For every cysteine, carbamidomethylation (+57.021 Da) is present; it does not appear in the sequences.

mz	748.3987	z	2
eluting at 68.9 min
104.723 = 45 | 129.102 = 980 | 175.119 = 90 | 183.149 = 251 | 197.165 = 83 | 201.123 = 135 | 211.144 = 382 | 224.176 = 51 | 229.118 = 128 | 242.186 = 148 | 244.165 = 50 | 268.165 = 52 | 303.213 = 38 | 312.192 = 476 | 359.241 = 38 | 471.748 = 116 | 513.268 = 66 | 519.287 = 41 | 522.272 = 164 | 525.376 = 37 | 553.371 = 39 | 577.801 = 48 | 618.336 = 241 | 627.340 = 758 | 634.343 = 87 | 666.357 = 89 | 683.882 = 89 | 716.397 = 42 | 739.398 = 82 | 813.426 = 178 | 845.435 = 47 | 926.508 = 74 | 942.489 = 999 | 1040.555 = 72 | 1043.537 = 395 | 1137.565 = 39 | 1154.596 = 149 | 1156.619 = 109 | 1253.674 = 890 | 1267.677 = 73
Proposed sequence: EVINNLFFSEKR - 99%
Modified residues: none; Elemental formula: C68H106N18O20; Calculated monoisotopic mass: 1494.7831 Da; Precursor mass error: -0.2 ppm; Cleavages seen: 10 of 11; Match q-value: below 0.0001; Measured neutral mass: 1494.783 Da
Assignments: 175.119 [y1], 303.213 [y2], 519.287 [y4], 666.357 [y5], 813.426 [y6], 926.508 [y7], 1040.555 [y8], 1154.596 [y9], 577.801 [y9++], 1267.677 [y10], 634.343 [y10++], 683.882 [y11++], 229.118 [b2], 1137.565 [y9-NH3], 201.123 [a2], 739.398 [p-H2O++]
Probable co-eluting peptide: KIPLTPEEVEALR, charge 2, m/z 747.93; its peaks: 242.186 [b2], 359.241 [y3], 553.371 [b5], 716.397 [y6], 845.435 [y7], 942.489 [y8], 1043.537 [y9], 1156.619 [y10], 1253.674 [y11]

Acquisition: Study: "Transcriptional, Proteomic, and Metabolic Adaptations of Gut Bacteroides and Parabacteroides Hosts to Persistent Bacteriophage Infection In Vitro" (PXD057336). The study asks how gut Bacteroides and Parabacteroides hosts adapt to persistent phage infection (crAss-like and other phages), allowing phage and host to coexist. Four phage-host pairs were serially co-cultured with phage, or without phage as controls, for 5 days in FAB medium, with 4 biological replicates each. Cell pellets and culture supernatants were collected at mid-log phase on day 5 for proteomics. The protein sample was treated with trypsin for digestion. MS instrument: Orbitrap Exploris 480 | fragmentation: HCD.